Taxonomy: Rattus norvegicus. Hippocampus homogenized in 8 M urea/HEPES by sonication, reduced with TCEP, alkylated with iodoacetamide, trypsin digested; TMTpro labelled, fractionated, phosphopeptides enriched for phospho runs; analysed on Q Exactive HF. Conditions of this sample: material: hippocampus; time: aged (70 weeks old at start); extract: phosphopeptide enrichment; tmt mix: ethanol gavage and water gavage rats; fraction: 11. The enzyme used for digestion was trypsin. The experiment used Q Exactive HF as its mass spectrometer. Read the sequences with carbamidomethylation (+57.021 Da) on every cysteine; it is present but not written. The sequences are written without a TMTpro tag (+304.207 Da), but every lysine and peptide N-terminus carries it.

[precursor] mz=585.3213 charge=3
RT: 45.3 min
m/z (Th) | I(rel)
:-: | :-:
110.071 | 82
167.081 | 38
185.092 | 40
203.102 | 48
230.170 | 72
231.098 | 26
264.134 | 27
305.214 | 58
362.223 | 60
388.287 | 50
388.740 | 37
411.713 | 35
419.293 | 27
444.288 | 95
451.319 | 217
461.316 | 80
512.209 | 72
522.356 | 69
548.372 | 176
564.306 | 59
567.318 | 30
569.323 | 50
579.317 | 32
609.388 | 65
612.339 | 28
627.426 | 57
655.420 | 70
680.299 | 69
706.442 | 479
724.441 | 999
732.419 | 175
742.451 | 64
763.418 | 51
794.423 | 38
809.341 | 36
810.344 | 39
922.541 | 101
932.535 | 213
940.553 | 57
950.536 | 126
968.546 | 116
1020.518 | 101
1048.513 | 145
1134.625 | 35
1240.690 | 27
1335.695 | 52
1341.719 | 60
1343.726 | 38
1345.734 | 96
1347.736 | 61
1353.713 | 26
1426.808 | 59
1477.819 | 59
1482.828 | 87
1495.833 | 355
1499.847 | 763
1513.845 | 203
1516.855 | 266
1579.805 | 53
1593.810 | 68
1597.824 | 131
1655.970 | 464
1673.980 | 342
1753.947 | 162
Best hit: RPPS(+79.97)PEPSAK
Match confidence: 0.99
Alternative assignments: none close
Modified residues: phosphorylation on S4 | Mass error: -0.0 ppm | Cleavages seen: 7 of 9 | Protein: Spectrin beta chain (Sptbn1, A6JQC5) | Location: 2099-2108 | Measured neutral mass: 1752.942 Da
Assignments: tag ion = 305.214; b4^2+ = 411.713; y1 = 451.319; b1 = 461.316; y2 = 522.356; precursor-H2O^3+ = 579.317; y3 = 609.388; a3 = 627.426; b3 = 655.420; y4 = 706.442; b4-H3PO4 = 724.441; y6 = 932.535; b6-H3PO4 = 950.536; a6 = 1020.518; b6 = 1048.513; b8-H3PO4 = 1134.625; precursor = 1753.947